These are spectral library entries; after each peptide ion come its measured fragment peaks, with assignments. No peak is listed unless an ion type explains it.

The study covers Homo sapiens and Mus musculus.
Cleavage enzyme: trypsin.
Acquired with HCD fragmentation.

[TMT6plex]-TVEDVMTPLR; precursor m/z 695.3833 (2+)
158.092 7 y1-17
175.118 50 y1
230.169 100 intact tag
303.223 9 a1
331.217 28 b1
368.229 30 y3-17
385.254 13 y3
430.287 8 b2
559.326 13 b3
674.355 59 b4
686.379 19 precursor-18(2+)
716.411 44 y6
755.416 26 b5-18
773.424 29 b5
831.437 11 y7
904.468 26 b6
960.478 10 y8
961.483 10 y8 isotope
987.503 7 b7-18
1005.510 15 b7
1059.543 12 y9
P(correct): 0.99

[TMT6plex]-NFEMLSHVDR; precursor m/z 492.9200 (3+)
110.071 27 Imm-H
120.080 8 Imm-F
158.092 3 y1-17
175.119 38 y1
197.103 5 SH-28 internal
207.087 3 SH-18 internal
209.139 5 HV-28 internal
225.098 18 SH internal
230.170 20 intact tag
237.134 6 HV internal
263.640 21 y4(2+)
273.119 5 y2-17
277.118 2 FE internal
290.145 11 y2
298.153 2 y5-18(2+)
306.158 2 SHV-18 internal
307.156 13 y5(2+)
316.218 3 a1
324.166 7 SHV internal
338.182 3 LSH internal
344.213 25 b1
352.160 2 HVD internal
363.698 2 y6(2+)
372.187 3 y3-17
389.214 33 y3
439.195 3 SHVD internal
463.286 11 a2
469.221 2 MLSH internal
491.280 42 b2
509.246 3 y4-17
526.272 27 y4
592.328 14 a3
595.294 6 y5-18
596.281 4 y5-17
603.295 2 b3-17
613.304 55 y5
620.323 100 b3
708.376 2 y6-18
709.365 2 y6-17
723.367 9 a4
726.387 16 y6
751.362 46 b4
836.451 3 a5
857.425 6 y7
864.445 8 b5
923.484 2 a6
933.465 4 b6-18
951.477 5 b6
P(correct): 0.99

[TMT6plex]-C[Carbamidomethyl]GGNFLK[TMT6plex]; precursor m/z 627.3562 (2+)
120.080 3 Imm-F
230.169 100 intact tag
362.204 10 a1
376.275 42 y1
390.199 11 b1
447.220 4 b2
489.358 12 y2
504.242 3 b3
590.286 3 a4
618.285 16 b4
618.844 9 precursor-17(2+)
636.424 7 y3
737.360 11 a5
765.353 23 b5
807.498 3 y5
864.512 15 y6
878.442 11 b6
P(correct): 0.99